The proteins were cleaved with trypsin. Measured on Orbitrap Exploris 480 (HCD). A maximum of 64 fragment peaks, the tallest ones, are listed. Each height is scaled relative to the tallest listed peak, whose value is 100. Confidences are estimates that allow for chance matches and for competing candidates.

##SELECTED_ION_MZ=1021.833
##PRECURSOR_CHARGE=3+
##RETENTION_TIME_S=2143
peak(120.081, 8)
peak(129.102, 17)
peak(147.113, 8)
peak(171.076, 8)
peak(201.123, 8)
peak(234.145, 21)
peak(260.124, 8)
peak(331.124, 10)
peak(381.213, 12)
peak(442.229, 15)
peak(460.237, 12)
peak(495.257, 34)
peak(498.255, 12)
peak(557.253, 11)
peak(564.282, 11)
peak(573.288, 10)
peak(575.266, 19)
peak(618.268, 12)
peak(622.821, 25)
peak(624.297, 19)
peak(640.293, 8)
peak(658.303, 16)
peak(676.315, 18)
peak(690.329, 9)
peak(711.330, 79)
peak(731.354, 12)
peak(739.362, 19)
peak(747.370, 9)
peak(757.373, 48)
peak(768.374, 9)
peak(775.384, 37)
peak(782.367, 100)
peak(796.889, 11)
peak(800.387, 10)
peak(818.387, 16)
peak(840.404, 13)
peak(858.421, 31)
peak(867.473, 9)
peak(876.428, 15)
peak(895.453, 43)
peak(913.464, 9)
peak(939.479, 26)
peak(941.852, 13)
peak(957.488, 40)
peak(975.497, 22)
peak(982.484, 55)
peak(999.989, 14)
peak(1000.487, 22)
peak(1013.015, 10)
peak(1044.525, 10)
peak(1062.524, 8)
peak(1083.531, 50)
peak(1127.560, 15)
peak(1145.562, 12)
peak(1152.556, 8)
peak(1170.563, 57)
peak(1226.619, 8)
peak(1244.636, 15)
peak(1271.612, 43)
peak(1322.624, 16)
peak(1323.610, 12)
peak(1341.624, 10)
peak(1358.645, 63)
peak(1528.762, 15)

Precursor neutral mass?
(m/z − 1.00728) × 3 = 3062.477 Da.

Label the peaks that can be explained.
y1 147.11
y2 234.15
y3 381.21
y4 495.26
y5 624.30
y6 711.33
y7 782.37
y8 895.45
y9 982.48
y10 1083.53
y11 1170.56
y12 1271.61
y13 1358.65
y15 1528.76
b3 260.12
b5 460.24
b6 575.27
b7 676.32
b8 775.38
b9 876.43
b10 975.50
b11 1062.52
y1-H2O 129.10
y11-H2O 1152.56
y13-NH3 1341.62
b5-H2O 442.23
b6-H2O 557.25
b7-H2O 658.30
b8-H2O 757.37
b9-H2O 858.42
b10-H2O 957.49
b11-H2O 1044.53
b12-H2O 1145.56
b13-H2O 1244.64
internal SL 201.12
internal SEN 331.12
Imm-F 120.08

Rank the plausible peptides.
TGTSLDTVTVSTVSDAGLSTSTSIASENFSK - confident, 99%

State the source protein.
PEP-CTERM protein-sorting domain-containing protein (Amuc_0952, B2UQP9), residues 31 to 61.

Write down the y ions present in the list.
y1, y2, y3, y4, y5, y6, y7, y8, y9, y10, y11, y12, y13 and y15.

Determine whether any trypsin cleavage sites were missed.
The peptide contains none.

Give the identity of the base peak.
Peak m/z 782.367 -> y7: the last 7 residues (ASENFSK), charge 1+.